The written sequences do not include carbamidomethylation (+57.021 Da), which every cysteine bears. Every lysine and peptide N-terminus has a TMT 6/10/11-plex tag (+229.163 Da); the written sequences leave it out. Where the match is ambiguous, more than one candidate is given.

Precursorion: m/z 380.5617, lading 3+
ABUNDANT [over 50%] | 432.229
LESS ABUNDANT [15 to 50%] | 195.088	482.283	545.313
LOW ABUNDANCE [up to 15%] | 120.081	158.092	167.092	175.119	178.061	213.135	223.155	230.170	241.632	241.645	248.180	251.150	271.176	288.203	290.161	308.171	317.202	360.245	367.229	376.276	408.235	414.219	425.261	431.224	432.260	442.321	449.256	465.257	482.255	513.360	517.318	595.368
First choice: SDILGHLR (confident)
Calculated monoisotopic mass: 1138.6661 Da | Precursor mass error: -2.5 ppm | Intensity explained: 88% | Bond coverage: 7 of 7 | Protein match: Collagen alpha-3(VI) chain (COL6A3, P12111) | Taxon: Homo sapiens | Precursor neutral mass: 1138.663 Da | Stretches of unproven order: none
Peak identities: 175.119 is y1+; 288.203 is y2+; 425.261 is y3+; 213.135 is y3++; 482.283 is y4+; 241.645 is y4++; 595.368 is y5+; 317.202 is b1+; 432.229 is b2+; 545.313 is b3+; 158.092 is y1-NH3+; 271.176 is y2-NH3+; 408.235 is y3-NH3+; 465.257 is y4-NH3+; 414.219 is b2-H2O+; 517.318 is a3+; 167.092 is internal GH-CO; 195.088 is internal GH; 223.155 is internal HL-CO; 251.150 is internal HL; 308.171 is internal LGH; 230.170 is intact tag

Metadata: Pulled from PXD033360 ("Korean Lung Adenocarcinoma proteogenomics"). The specimen is from Homo sapiens. The sample: material: lung tissue; clinical group: never-smoker lung adenocarcinoma without EGFR or ALK alteration; extract: tryptic peptides, high-pH reversed-phase fraction, global proteome; fraction: 5. Enzyme used for proteolysis: trypsin. Fragmentation was carried out by HCD, with Q Exactive as the instrument.